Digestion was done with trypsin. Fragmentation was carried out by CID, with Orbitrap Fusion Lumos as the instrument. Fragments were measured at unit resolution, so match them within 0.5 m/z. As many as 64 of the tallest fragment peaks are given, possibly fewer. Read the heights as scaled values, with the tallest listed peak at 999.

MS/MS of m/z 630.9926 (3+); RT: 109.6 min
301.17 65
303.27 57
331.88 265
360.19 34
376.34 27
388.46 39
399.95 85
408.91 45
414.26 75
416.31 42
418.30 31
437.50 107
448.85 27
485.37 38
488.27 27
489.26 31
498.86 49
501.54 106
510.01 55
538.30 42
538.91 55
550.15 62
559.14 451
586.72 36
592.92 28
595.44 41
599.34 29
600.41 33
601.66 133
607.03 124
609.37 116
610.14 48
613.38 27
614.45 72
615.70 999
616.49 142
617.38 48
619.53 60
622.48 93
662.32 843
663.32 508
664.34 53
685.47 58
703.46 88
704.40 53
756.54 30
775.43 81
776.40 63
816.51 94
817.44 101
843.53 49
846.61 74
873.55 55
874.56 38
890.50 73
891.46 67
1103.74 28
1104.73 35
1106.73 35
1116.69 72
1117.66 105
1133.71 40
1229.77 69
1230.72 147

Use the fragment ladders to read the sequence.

The precursor is at m/z 630.9926, its charge is 3+, and its neutral mass is 1889.956 Da.

y-ion ladder, read starting at the C-terminus, from H2O plus a proton (19.018):
y2 303.27: +284.25 = a gap (could be F + H, or H + M(+15.99), or Q + R, in either order)
y3 418.30: +115.03 = D
y5 662.32: +244.02 = a gap (could be D + E, or F + P, or L/I + M, or M(+15.99) + P, in either order)
y6 775.43: +113.11 = L/I
y7 890.50: +115.07 = D
From the final y ion to the full peptide (MH+): 1000.46 = a gap (residues unknown)

b ladder, read from the N-terminal end, beginning with a proton (1.007):
b1 301.17: +300.16 = A with the terminal +229.16
b2 414.26: +113.09 = L/I
b3 485.37: +71.11 = A
b5 703.46: +218.09 = a gap (could be A + F, or A + M(+15.99), or M + S, in either order)
b6 816.51: +113.05 = L/I
b7 873.55: +57.04 = G
b9 1116.69: +243.14 = a gap (could be D + Q, or E + N, or G + W, or R + S, in either order)
b10 1229.77: +113.08 = L/I

Between the cleavages of b 873.55 and y 890.50, by the precursor mass: 127.92 = Q

So far the sequence reads (tmt)-ALA<218.09>LGQDL<244.02>D<284.25>, with masses in place of the unread parts. I and L are not distinguished.

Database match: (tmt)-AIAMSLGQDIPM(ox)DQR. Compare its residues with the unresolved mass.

Gap 218.09 -> MS (218.073)
Gap 244.02 -> PM(ox) (244.088)
Gap 284.25 -> QR (284.160)
Whole peptide: calculated 1889.954 Da, measured 1889.956.

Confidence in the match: 99%
Peak annotations:
* 303.27 = y2
* 418.30 = y3
* 662.32 = y5
* 331.88 = y5^2
* 775.43 = y6
* 890.50 = y7
* 510.01 = y8^2
* 538.30 = y9^2
* 301.17 = b1
* 414.26 = b2
* 485.37 = b3
* 703.46 = b5
* 816.51 = b6
* 873.55 = b7
* 437.50 = b7^2
* 501.54 = b8^2
* 1116.69 = b9
* 559.14 = b9^2
* 1229.77 = b10
* 615.70 = b10^2
* 685.47 = b5-18
* 874.56 = b7 13C